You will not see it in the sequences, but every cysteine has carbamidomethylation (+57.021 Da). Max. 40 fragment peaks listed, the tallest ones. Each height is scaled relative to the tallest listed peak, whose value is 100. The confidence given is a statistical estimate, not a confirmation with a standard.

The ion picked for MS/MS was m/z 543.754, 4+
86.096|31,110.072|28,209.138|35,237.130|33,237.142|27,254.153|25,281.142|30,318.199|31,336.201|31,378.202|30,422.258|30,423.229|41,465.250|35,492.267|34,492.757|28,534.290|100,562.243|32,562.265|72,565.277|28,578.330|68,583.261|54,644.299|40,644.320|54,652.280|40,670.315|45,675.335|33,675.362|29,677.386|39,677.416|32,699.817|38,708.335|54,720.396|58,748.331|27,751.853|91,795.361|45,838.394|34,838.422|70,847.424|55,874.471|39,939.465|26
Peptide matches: {"HVVSCSSQDSTHCAENLLK": "very likely"}
Mods: only the fixed ones | Elemental formula: C87H142N28O33S2 | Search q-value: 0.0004 | Order taken from the database: H1-V2, D9-T11, C13-K19
Matched peaks: 86.10 = L/I immonium; 110.07 = H immonium; 209.14 = a2; 237.13 = b2; 318.20 = b3-H2O; 336.20 = b3; 423.23 = b4; 492.76 = y8(2+); 583.26 = b5; 644.30 = y11(2+); 652.28 = b6-H2O; 699.82 = y12-NH3(2+); 708.34 = y12(2+); 751.85 = y13(2+); 795.36 = y14(2+); 847.42 = y7

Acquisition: The sample is from Homo sapiens. Deep single-shot proteome profiling of a human induced pluripotent stem cell line using a two-meter monolithic silica C18 capillary column without prefractionation. There are no experimental groups; runs appear to be repeated analyses of three samples. The sample: strain: 585A1 induced pluripotent stem cell line; material: cells. For digestion, trypsin was used. Instrument for these spectra: TripleTOF 5600.